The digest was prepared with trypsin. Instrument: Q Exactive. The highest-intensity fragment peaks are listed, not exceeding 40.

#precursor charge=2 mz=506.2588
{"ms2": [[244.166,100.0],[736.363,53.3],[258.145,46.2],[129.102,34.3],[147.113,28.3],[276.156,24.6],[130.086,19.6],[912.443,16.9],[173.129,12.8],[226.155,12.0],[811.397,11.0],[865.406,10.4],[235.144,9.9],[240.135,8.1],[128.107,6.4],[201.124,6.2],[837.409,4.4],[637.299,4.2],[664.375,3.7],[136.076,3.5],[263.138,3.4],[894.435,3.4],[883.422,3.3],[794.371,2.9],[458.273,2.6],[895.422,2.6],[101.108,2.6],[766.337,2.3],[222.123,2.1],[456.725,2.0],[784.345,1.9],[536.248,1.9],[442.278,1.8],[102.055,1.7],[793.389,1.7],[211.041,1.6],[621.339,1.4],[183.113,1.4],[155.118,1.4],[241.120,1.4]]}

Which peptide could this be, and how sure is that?
VTTRYDEK, 99%

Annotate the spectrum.
147.113 y1 | 276.156 y2 | 811.397 y6 | 912.443 y7 | 456.725 y7^2+ | 201.124 b2 | 458.273 b4 | 621.339 b5 | 736.363 b6 | 865.406 b7 | 129.102 y1-H2O | 130.086 y1-NH3 | 258.145 y2-H2O | 793.389 y6-H2O | 794.371 y6-NH3 | 894.435 y7-H2O | 895.422 y7-NH3 | 183.113 b2-H2O | 173.129 a2 | 837.409 a7 | 536.248 internal TRYD | 101.108 Imm-K | 102.055 Imm-E | 136.076 Imm-Y

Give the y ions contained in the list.
y1, y2, y6 and y7.

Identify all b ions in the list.
b2, b4, b5, b6 and b7.

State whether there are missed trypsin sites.
1 missed, following R4.